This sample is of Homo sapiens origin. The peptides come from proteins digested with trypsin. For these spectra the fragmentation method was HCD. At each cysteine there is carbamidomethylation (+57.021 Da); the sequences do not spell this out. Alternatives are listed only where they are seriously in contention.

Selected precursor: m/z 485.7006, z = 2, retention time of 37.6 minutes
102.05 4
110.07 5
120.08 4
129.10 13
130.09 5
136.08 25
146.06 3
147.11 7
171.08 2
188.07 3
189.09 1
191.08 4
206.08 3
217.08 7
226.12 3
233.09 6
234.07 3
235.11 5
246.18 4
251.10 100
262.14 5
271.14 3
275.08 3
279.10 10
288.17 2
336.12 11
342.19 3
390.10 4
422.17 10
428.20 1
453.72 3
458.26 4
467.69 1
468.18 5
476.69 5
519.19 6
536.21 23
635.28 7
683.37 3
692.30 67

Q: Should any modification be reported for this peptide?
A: No, there is none to report.

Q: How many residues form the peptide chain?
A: It has 8 residues.

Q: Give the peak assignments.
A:
y1 +K	147.11
y2 +D	262.14
y3 +C	422.17
y4 +N	536.21
y5 +V	635.28
y6 +G	692.30
b2 +DY	279.10
b3 +G	336.12
y1-H2O	129.10
y1-NH3	130.09
y4-NH3	519.19
a2	251.10
prec-H2O++	476.69
internal GVN	271.14
internal NC	275.08
internal NCD	390.10
Y immonium	136.08

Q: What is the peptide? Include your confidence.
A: DYGVNCDK, very high, 99%

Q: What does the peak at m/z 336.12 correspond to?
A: The ion at m/z 336.12 is b3, corresponding to the first 3 residues (DYG), charge 1+.